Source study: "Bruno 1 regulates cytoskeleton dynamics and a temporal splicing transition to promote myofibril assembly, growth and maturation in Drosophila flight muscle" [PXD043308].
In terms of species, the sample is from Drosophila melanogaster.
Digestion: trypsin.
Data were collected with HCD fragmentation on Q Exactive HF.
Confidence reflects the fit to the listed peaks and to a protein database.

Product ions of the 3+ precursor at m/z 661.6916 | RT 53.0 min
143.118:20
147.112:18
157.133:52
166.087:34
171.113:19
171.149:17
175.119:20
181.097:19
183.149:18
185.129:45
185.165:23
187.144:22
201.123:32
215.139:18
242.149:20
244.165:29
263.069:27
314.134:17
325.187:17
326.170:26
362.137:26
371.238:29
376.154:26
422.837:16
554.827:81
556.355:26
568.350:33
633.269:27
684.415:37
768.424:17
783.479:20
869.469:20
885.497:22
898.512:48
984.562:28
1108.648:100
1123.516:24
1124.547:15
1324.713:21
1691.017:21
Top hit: ALVM(+15.99)DISEPLDVQK(+57.02)PVR
Confidence in the match: 0.90
Molecular formula: C86H147N23O28S
Monoisotopic mass: 1982.0507 Da
Precursor mass error: +1.2 ppm
Intensity explained: 56%
Backbone bonds with an ion: 9 of 16
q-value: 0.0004
Protein: Stretchin-Mlck, isoform R (Strn-Mlck, A1ZA73)
Protein's organism: Drosophila melanogaster
Observed mass: 1982.053 Da
Peaks accounted for: a2 = 157.13 | y1 = 175.12 | b2 = 185.13 | internal IS = 201.12 | internal M(+15.99)D = 263.07 | internal SEP = 314.13 | internal PLD = 326.17 | internal VM(+15.99)D = 362.14 | y3 = 371.24 | internal M(+15.99)DI = 376.15 | y9 2+ = 554.83 | y4 = 556.36 | y5 = 684.42 | y6 = 783.48 | y7 = 898.51 | y9 = 1108.65 | y11 = 1324.71